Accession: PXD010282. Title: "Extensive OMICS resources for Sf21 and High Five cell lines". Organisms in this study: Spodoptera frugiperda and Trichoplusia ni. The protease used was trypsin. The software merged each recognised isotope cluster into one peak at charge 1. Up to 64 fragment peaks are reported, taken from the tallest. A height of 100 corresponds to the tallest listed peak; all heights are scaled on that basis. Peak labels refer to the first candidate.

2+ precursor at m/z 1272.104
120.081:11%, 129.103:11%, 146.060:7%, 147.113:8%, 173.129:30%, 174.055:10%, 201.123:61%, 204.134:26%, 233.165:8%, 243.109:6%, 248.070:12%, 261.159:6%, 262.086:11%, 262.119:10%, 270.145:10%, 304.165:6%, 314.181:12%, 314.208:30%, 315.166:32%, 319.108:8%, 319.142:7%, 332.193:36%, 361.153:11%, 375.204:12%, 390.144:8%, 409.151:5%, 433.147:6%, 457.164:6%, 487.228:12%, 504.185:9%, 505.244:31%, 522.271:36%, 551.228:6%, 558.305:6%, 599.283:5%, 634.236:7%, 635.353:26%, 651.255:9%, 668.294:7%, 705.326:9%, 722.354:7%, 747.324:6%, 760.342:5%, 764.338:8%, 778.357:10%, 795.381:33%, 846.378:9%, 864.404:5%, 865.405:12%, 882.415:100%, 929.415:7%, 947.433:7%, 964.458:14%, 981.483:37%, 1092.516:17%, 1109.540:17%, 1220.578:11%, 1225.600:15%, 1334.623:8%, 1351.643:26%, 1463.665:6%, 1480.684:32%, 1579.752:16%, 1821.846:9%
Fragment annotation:
ion	m/z
imm. F	120.08
y1-H2O	129.10
y1	147.11
a2	173.13
b2	201.12
y2	204.13
int LF-CO	233.17
int NQ	243.11
int SC(cam)	248.07
int LF	261.16
int NM(ox)	262.09
int FN	262.12
int LW(kyn)	304.17
y3-H2O	314.18
b3	314.21
y3-NH3	315.17
int NM(ox)G	319.11
int W(kyn)Q	319.14
y3	332.19
int SC(cam)L	361.15
int LFN	375.20
int M(ox)GNA	390.14
int FNM(ox)	409.15
int NM(ox)GN	433.15
y4-NH3	505.24
y4	522.27
int SC(cam)LW(kyn)	551.23
y5	635.35
b6-NH3	705.33
b6	722.35
y6-NH3	778.36
y6	795.38
y7-H2O	864.40
y7	882.42
b9-NH3	947.43
b9	964.46
y8	981.48
y9-NH3	1092.52
y9	1109.54
y10-NH3	1220.58
y11-NH3	1334.62
y11	1351.64
y12-NH3	1463.67
y12	1480.68
y13	1579.75
y16	1821.85
Leading candidate: TVLFNM(ox)GNAVENQQVSC(cam)LW(kyn)QGK
Confidence: fairly high
Theoretical neutral mass: 2542.1944 Da
Share of listed intensity explained: 85%
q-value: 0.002
Observed mass: 2542.193 Da